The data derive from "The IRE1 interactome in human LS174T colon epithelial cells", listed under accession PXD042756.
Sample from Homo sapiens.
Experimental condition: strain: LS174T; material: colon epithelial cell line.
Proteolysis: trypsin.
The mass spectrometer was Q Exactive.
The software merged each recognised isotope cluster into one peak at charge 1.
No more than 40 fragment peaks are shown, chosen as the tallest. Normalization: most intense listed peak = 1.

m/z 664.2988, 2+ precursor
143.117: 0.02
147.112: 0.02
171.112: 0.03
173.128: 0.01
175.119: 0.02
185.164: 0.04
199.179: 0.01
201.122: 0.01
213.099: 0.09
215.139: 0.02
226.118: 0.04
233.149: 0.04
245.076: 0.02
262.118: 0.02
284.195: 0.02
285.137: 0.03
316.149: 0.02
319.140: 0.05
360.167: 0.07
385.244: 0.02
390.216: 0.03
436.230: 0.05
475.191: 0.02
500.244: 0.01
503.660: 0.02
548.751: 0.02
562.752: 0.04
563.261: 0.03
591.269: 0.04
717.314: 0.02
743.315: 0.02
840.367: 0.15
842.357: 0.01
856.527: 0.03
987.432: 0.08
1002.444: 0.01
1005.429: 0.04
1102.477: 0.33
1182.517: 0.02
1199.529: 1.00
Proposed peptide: GAPPSSNIEDFHG
Match probability: 0.99
Also possible: none in contention
Molecular formula: C57H82N16O21
Calculated mass: 1326.5840 Da
Explained intensity: 69%
Backbone bonds with an ion: 7 of 12
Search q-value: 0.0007
Protein: Matrin-3 (MATR3, P43243)
Location: 271-283
Stretches of unproven order: G1-A2, S5-N7, I8-E9, H12-G13
Annotated peaks: 213.099: y2; 360.167: y3; 475.191: y4; 717.314: y6; 1005.429: y9; 1102.477: y10; 1199.529: y11; 226.118: b3; 987.432: y9-H2O; 1182.517: y11-NH3; 591.269: y11-H2O²⁺; 245.076: ED internal